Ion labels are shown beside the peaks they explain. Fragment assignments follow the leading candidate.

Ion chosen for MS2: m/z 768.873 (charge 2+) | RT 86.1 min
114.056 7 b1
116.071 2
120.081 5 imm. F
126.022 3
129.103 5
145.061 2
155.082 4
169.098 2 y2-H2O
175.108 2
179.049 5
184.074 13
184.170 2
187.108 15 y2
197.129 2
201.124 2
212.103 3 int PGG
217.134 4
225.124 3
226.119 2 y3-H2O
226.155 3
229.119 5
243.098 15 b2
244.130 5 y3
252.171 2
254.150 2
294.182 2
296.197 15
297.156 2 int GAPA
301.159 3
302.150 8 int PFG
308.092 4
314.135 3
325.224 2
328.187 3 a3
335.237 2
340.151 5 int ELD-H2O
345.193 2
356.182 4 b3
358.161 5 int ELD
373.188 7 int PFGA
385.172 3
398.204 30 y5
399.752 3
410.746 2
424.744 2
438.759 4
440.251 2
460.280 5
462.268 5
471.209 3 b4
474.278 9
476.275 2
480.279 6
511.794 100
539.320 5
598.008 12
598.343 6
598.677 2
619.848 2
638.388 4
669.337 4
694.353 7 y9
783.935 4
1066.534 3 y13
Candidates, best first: {"[Acetyl]-AELDPFGAPAGAPGGPA": "99%"}
Modifications: acetylation on the N-terminus | Chemical formula: C69H101N17O23 | Calculated mass: 1535.7256 Da | Matched intensity: 32% | From protein: Clathrin light chain A (Clta, O08585) | Residues: 2-18 | Taxon: Mus musculus | Neutral mass: 1535.731 Da | Residues the ladder does not order: P5-A8, P9-A12, P13-G14, P16-A17

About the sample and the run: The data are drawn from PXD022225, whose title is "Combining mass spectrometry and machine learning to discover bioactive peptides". Sample from Mus musculus. Peptidome map of seven metabolically active mouse tissues (liver, muscle, ileum, brain, pancreas, epididymal and subcutaneous fat) from four diabetes-research mouse groups: leptin receptor-deficient db/db versus db/+ on C57BL/KS, and C57BL/6J on low-fat versus high-fat diet, with 12 animals per group. The data were used to train a machine learning model that ranks candidate bioactive peptides, some of which were then tested for function. Recorded for this sample: material: liver; strain: C57BL/KS; genotype: Lepr db/+; health: lean control; time: age 15 weeks. Prep note: protease digestion skipped. Note that fragmentation was by HCD.